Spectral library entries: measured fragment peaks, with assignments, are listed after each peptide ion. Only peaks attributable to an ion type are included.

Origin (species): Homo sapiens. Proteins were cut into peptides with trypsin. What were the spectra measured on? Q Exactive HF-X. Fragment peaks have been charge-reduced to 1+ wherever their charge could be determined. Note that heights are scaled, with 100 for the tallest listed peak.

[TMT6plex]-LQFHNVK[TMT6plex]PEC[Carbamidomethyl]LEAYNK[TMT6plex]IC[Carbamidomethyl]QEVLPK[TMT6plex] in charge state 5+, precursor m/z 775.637
pico 102.055 intens. 4 = E immonium
pico 110.072 intens. 18 = H immonium
pico 120.081 intens. 6 = F immonium
pico 133.043 intens. 5 = C(cam) immonium
pico 136.076 intens. 12 = Y immonium
pico 230.171 intens. 52 = intact tag
pico 237.169 intens. 19 = y2²⁺
pico 258.109 intens. 3 = int(QE)
pico 289.097 intens. 5 = int(C[Carbamidomethyl]Q)
pico 343.255 intens. 5 = b1
pico 376.277 intens. 26 = y1
pico 387.134 intens. 4 = int(PEC[Carbamidomethyl])
pico 418.140 intens. 5 = int(C[Carbamidomethyl]QE)
pico 471.313 intens. 10 = b2
pico 473.330 intens. 100 = y2
pico 586.415 intens. 14 = y3
pico 590.389 intens. 3 = a3
pico 618.384 intens. 10 = b3
pico 685.483 intens. 4 = y4
pico 727.447 intens. 13 = a4
pico 755.442 intens. 13 = b4
pico 869.486 intens. 20 = b5
pico 968.554 intens. 7 = b6
pico 1297.818 intens. 4 = a7
pico 1325.813 intens. 51 = b7
pico 1551.914 intens. 11 = b9
pico 1683.942 intens. 6 = a10
pico 1711.940 intens. 14 = b10
pico 1797.031 intens. 6 = a11
pico 1825.025 intens. 10 = b11
pico 1921.105 intens. 3 = y12
pico 1926.073 intens. 4 = a12
pico 1954.068 intens. 28 = b12
pico 2025.106 intens. 21 = b13
pico 2631.475 intens. 5 = a16
pico 2642.456 intens. 3 = b16-NH3
pico 2659.471 intens. 25 = b16
pico 2744.562 intens. 4 = a17
pico 2772.558 intens. 8 = b17
pico 2932.594 intens. 5 = b18
pico 3060.647 intens. 6 = b19
pico 3161.693 intens. 6 = a20
pico 3189.688 intens. 18 = b20
Posterior probability: 99%